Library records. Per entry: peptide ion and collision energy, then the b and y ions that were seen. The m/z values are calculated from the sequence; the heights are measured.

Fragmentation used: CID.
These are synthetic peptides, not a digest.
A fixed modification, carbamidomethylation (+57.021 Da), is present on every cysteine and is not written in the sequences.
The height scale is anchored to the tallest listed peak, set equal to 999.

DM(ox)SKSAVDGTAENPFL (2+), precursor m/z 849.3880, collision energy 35
1322.553:999 = b13
735.334:802 = b7
718.357:702 = y14++
376.223:684 = y3
783.841:676 = b15++
963.442:634 = y9
1208.510:556 = b12
1008.430:460 = b10
690.346:444 = y6
791.393:425 = y7
791.875:425 = y15++
490.266:351 = y4
1062.510:186 = y10
1079.467:175 = b11
636.266:163 = b6
710.306:142 = b14++
619.309:118 = y5
661.780:104 = b13++
1220.579:96 = y12
907.383:73 = b9
279.170:61 = y2
1133.547:58 = y11
565.229:47 = b5
478.197:45 = b4
263.070:40 = b2
1435.706:39 = y14
604.759:34 = b12++
454.195:26 = b9++
350.102:23 = b3
1348.674:22 = y13
540.237:19 = b11++
1419.606:5 = b14
850.361:2 = b8
1582.742:1 = y15

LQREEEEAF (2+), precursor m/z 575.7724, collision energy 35
493.233:999 = b8++
985.458:251 = b8
914.421:226 = b7
457.714:103 = b7++
237.123:92 = y2
785.379:84 = b6
656.336:58 = b5
909.395:54 = y7
166.086:37 = y1
398.251:34 = b3
527.294:29 = b4
242.150:25 = b2
393.193:22 = b6++
495.209:21 = y4
366.166:18 = y3
519.230:14 = y8++
753.294:12 = y6
624.251:7 = y5
328.672:5 = b5++
1037.453:3 = y8
264.150:1 = b4++

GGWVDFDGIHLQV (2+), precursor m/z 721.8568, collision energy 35
663.317:999 = b12++
1043.516:791 = y9
496.288:430 = y4
947.426:356 = b9
928.489:321 = y8
781.420:258 = y7
662.293:234 = b6
666.393:223 = y6
1142.584:204 = y10
664.835:197 = y11++
301.130:196 = b3
400.198:185 = b4
777.320:159 = b7
515.225:119 = b5
693.346:109 = y12++
1084.485:106 = b10
1197.569:93 = b11
609.372:58 = y5
571.796:39 = y10++
834.342:36 = b8
359.229:32 = y3
599.288:25 = b11++
246.145:18 = y2
1325.627:5 = b12
464.748:4 = y8++
522.261:3 = y9++
1328.663:2 = y11
391.214:1 = y7++

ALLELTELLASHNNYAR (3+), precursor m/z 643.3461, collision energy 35
872.455:999 = y15++
815.913:404 = y14++
751.392:267 = y13++
694.849:252 = y12++
466.720:77 = y8++
523.262:37 = y4
579.804:37 = y10++
540.339:35 = b5
427.255:35 = b4
298.213:30 = b3
996.598:25 = b9
431.202:23 = y7++
387.686:20 = y6++
883.513:15 = b8
409.219:14 = y3
185.128:13 = b2
637.305:12 = y5
861.396:10 = y7
760.409:10 = b14++
928.997:7 = y16++
1067.635:7 = b10
770.429:6 = b7
932.433:5 = y8
774.364:5 = y6
1154.667:4 = b11
841.941:3 = b15++
1045.517:2 = y9
246.156:2 = y2
703.388:1 = b13++
877.460:1 = b16++
319.156:1 = y5++
1158.601:1 = y10
1388.692:1 = y12
1287.644:1 = y11

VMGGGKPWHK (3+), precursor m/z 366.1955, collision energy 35
433.735:999 = y8++
231.116:105 = b2
499.255:92 = y9++
405.224:10 = y7++
475.737:7 = b9++
288.138:6 = b3
567.304:5 = y4
348.203:4 = y5++
147.113:3 = y1
284.156:2 = y4++
284.172:2 = y2
265.641:2 = b6++
376.714:2 = y6++
345.159:2 = b4
530.276:1 = b6
402.181:1 = b5
235.629:1 = y3++
314.168:1 = b7++

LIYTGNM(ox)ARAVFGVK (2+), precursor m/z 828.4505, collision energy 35
715.366:999 = y13++
450.271:396 = y4
1206.630:359 = b11
633.835:316 = y12++
705.864:315 = b13++
1509.788:306 = b14
1353.698:288 = b12
771.909:258 = y14++
755.398:211 = b14++
1165.615:196 = y11
583.311:174 = y11++
303.203:169 = y3
1429.726:169 = y13
776.478:163 = y7
1266.662:148 = y12
847.515:123 = y8
620.377:117 = y6
677.353:106 = b12++
554.284:97 = b10++
554.800:97 = y10++
662.351:96 = b6
1107.562:95 = b10
1410.720:91 = b13
603.819:91 = b11++
549.340:91 = y5
1108.593:89 = y10
1036.524:80 = b9
994.550:57 = y9
809.386:55 = b7
497.779:44 = y9++
390.239:40 = b3
548.308:34 = b5
246.181:33 = y2
491.286:26 = b4
424.261:19 = y8++
1542.810:14 = y14
388.742:13 = y7++

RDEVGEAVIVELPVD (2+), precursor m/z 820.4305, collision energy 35
1310.695:999 = b12
330.166:539 = y3
969.500:477 = b9
1068.568:453 = b10
856.416:324 = b8
1197.611:300 = b11
784.445:244 = y7
671.361:220 = y6
599.309:177 = b11++
753.912:168 = b14++
655.851:167 = b12++
704.378:158 = b13++
443.250:152 = y4
572.293:100 = y5
757.348:73 = b7
686.310:59 = b6
534.788:58 = b10++
485.254:34 = b9++
883.513:32 = y8
954.551:32 = y9
500.246:26 = b4
1140.615:18 = y11
401.178:16 = b3
557.268:10 = b5
1239.683:8 = y12
428.712:7 = b8++
1083.593:4 = y10
272.135:4 = b2
233.113:4 = y2
379.177:4 = b7++
1407.748:3 = b13
1368.726:1 = y13
1506.816:1 = b14
1483.753:1 = y14

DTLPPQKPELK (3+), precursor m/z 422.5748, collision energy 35
468.779:999 = y8++
217.082:186 = b2
260.197:114 = y2
503.764:48 = b9++
330.166:37 = b3
575.845:17 = y10++
486.292:17 = y4
390.716:8 = b7++
389.239:7 = y3
371.727:5 = y6++
147.113:5 = y1
307.697:5 = y5++
652.330:5 = b6
839.499:3 = y7
243.650:3 = y4++
560.306:3 = b10++
439.243:3 = b8++
420.253:3 = y7++
614.387:2 = y5
427.219:1 = b4
742.446:1 = y6
195.123:1 = y3++
780.425:1 = b7
877.478:1 = b8
936.551:1 = y8

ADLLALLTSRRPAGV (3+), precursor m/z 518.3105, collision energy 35
570.846:999 = y11++
683.930:688 = y13++
627.388:534 = y12++
535.327:190 = y10++
499.299:169 = y5
371.720:160 = y7++
478.785:154 = y9++
413.239:98 = b4
422.243:96 = y8++
300.155:87 = b3
741.444:73 = y14++
484.277:44 = b5
811.492:38 = b8
187.071:33 = b2
597.361:31 = b6
710.445:27 = b7
689.912:21 = b13++
328.204:11 = y6++
655.400:11 = y6
742.432:11 = y7
343.198:9 = y4
605.867:7 = b11++
654.393:5 = b12++
246.145:2 = y3
175.108:2 = y2
250.153:2 = y5++
898.524:1 = b9
956.564:1 = y9

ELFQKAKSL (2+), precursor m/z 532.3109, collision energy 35
466.764:999 = b8++
411.248:996 = y7++
821.488:719 = y7
467.790:633 = y8++
546.361:577 = y5
219.134:560 = y2
845.488:526 = b7
418.266:380 = y4
674.420:334 = y6
347.229:277 = y3
717.393:266 = b6
243.134:253 = b2
518.261:102 = b4
646.356:100 = b5
390.202:87 = b3
423.248:60 = b7++
337.713:51 = y6++
932.520:37 = b8
359.200:11 = b6++
934.572:6 = y8
209.637:3 = y4++
273.684:3 = y5++

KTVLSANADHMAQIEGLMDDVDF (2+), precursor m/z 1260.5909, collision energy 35
1480.758:999 = b14
1609.800:783 = b15
1367.674:681 = b13
900.479:670 = b9
1168.578:634 = b11
1040.424:512 = y9
1239.615:485 = b12
1779.906:376 = b17
1037.537:358 = b10
741.276:316 = y6
1153.508:316 = y10
911.382:286 = y8
1483.644:278 = y13
1620.703:227 = y14
1352.604:201 = y12
955.977:190 = b18++
1281.567:137 = y11
714.414:137 = b7
785.452:135 = b8
1666.822:115 = b16
996.427:115 = y18++
684.340:111 = b13++
600.372:106 = b6
529.334:99 = b5
833.914:92 = b16++
854.360:91 = y7
868.369:87 = y15++
1096.485:81 = y20++
442.302:81 = b4
1735.730:76 = y15
903.887:68 = y16++
1920.810:55 = y17
1806.767:49 = y16
1910.946:47 = b18
610.235:44 = y5
1991.847:29 = y18
495.209:29 = y4
620.311:28 = b12++
1196.543:25 = y22++
810.855:14 = y14++
380.182:13 = y3

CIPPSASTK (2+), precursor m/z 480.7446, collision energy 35
687.367:999 = y7
274.122:357 = b2
344.187:109 = y7++
247.134:45 = y5++
590.314:45 = y6
371.175:35 = b3
406.230:25 = y4
626.297:18 = b6
814.376:18 = b8
147.113:12 = y1
493.262:11 = y5
335.193:11 = y3
555.260:9 = b5
248.160:6 = y2
800.451:4 = y8
713.329:1 = b7

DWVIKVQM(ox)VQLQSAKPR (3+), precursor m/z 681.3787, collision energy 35
821.477:999 = y14++
821.935:999 = b14++
871.011:880 = y15++
764.935:712 = y13++
799.478:391 = y7
558.299:390 = b9++
558.336:390 = y5
302.114:323 = b2
401.182:249 = b3
651.353:234 = y11++
587.324:216 = y10++
514.266:201 = b4
622.329:200 = b10++
927.537:183 = y8
700.888:159 = y12++
272.172:156 = y2
400.243:152 = y7++
400.267:152 = y3
471.304:137 = y4
686.394:129 = y6
741.429:126 = b6
642.361:111 = b5
1016.523:100 = b8
1115.592:90 = b9
508.765:83 = b8++
869.488:82 = b7
934.509:80 = b16++
786.416:76 = b13++
1026.605:57 = y9
1243.650:55 = b10
964.051:43 = y16++
464.272:38 = y8++
1173.641:28 = y10
321.684:27 = b5++
435.248:26 = b7++
371.218:24 = b6++
1301.699:9 = y11
1356.734:7 = b11
1571.825:6 = b13
236.156:6 = y4++
1484.793:3 = b12
1642.862:2 = b14